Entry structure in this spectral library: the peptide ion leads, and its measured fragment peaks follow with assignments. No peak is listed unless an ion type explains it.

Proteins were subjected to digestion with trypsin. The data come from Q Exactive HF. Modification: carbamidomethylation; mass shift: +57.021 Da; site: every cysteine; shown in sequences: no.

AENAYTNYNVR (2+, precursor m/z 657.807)
102.0552 [18][immonium E] 136.0755 [79][immonium Y] 158.0923 [41][y1-NH3] 173.0917 [74][a2] 175.1186 [52][y1] 186.0880 [12][int(NA)] 201.0859 [58][b2] 244.0923 [10][int(EN)]
315.1293 [41][b3] 386.1657 [10][b4] 388.2308 [14][y3] 551.2944 [12][y4] 665.3371 [17][y5] 766.3840 [93][y6] 929.4426 [100][y7] 1000.4857 [41][y8]
1114.5216 [34][y9] 1115.5107 [8][y9+i]
Confidence in the match: confident

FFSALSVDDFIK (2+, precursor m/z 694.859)
120.0808 [100][immonium F] 129.1022 [7][y1-H2O] 130.0863 [3][y1-NH3] 147.1124 [7][y1] 187.1075 [6][int(SV)] 201.1226 [3][int(LS)] 207.1123 [2][int(FS-CO)] 217.0976 [3][int(FS-H2O)]
235.1061 [2][int(FS)] 254.1492 [2][int(SAL-H2O)] 260.1966 [6][y2] 267.1484 [41][a2] 272.1595 [3][int(SAL)] 295.1430 [11][b2] 364.1645 [9][b3-H2O] 378.1303 [2][int(DDF)]
382.1752 [3][b3] 407.2630 [4][y3] 435.2054 [2][b4-H2O] 522.2900 [4][y4] 637.3181 [4][y5] 736.3843 [3][y6] 823.4206 [14][y7] 936.4990 [9][y8]
1007.5413 [3][y9]
Confidence in the match: confident

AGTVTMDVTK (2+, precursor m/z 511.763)
72.0814 [65][immonium V] 74.0607 [55][immonium T] 84.0813 [19][immonium K-NH3] 101.0711 [13][a2] 101.1074 [3][immonium K] 104.0531 [2][immonium M] 129.0659 [16][b2] 129.1022 [36][y1-H2O]
130.0862 [20][y1-NH3] 131.0815 [6][int(GT-CO)] 141.0658 [5][int(GT-H2O)] 147.1125 [41][y1] 159.0762 [15][int(GT)] 173.1283 [61][int(TV-CO)] 183.1125 [10][int(TV-H2O)] 187.1075 [6][int(DV-CO)]
201.1232 [22][int(TV)] 202.1189 [7][a3] 205.1005 [7][int(TM-CO)] 212.1030 [42][b3-H2O] 215.1015 [4][int(DV)] 230.1134 [31][b3] 230.1497 [12][y2-H2O] 233.0942 [10][int(TM)]
247.0743 [7][int(MD)] 248.1603 [59][y2] 298.1411 [2][int(DVT-H2O)] 311.1721 [15][b4-H2O] 316.1487 [6][int(DVT)] 330.1132 [1][int(TMD-H2O)] 346.1425 [7][int(MDV)] 347.2284 [24][y3]
348.1220 [44][int(TMD)] 388.2031 [2][y7-H2O^2] 412.2169 [2][b5-H2O] 438.7290 [16][y8-H2O^2] 447.1891 [20][int(VTMD)] 462.2566 [20][y4] 467.2397 [20][y9-H2O^2] 593.2965 [29][y5]
658.2878 [3][b7-H2O] 676.3297 [3][y6-H2O] 694.3428 [100][y6] 793.4070 [19][y7] 951.4811 [3][y9]
Confidence in the match: confident

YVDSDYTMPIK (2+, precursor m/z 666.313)
104.0535 [2][immonium M] 129.1021 [19][y1-H2O] 130.0863 [7][y1-NH3] 136.0756 [100][immonium Y] 147.1127 [20][y1] 183.1490 [8][int(PI-CO)] 211.1432 [4][int(PI)] 235.1436 [59][a2]
260.1950 [9][y2] 263.1380 [8][b2] 357.2491 [36][y3] 488.2904 [4][y4] 752.3895 [4][y6] 954.4625 [2][y8] 1069.4788 [13][y9]
Confidence in the match: confident